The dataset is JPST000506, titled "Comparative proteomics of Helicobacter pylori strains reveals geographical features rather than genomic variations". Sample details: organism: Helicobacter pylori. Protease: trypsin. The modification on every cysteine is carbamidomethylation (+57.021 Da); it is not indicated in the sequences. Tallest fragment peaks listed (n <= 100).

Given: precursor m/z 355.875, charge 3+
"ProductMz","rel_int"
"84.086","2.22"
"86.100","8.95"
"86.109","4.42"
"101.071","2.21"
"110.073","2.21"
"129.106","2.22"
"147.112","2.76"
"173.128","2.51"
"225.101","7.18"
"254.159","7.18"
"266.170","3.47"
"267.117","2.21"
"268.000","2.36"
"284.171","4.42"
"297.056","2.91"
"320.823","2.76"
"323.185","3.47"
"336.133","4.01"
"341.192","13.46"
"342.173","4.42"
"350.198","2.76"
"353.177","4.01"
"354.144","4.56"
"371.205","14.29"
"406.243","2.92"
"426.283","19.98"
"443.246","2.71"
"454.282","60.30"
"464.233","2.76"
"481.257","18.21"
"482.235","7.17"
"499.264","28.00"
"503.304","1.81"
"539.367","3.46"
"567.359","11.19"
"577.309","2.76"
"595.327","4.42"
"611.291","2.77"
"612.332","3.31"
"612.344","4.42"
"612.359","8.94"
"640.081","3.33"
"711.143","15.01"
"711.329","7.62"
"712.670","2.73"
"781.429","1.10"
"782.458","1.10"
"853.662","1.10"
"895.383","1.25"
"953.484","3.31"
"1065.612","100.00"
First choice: RPSLIQSHK
Estimated confidence: weak, 50%
Alternatives: RPSLLQSHK (weak, 50%)
Precursor neutral mass: 1064.603 Da
Identified fragments for the first candidate: 101.071 is immonium Q | 110.073 is immonium H | 147.112 is y1 | 254.159 is b2 | 284.171 is y2 | 323.185 is b3-H2O | 341.192 is b3 | 350.198 is precursor-NH3+++ | 371.205 is y3 | 426.283 is a4 | 454.282 is b4 | 481.257 is y4-H2O | 482.235 is y4-NH3 | 499.264 is y4 | 539.367 is a5 | 567.359 is b5 | 595.327 is y5-NH3 | 612.344 is y5 | 782.458 is b7 | 1065.612 is precursor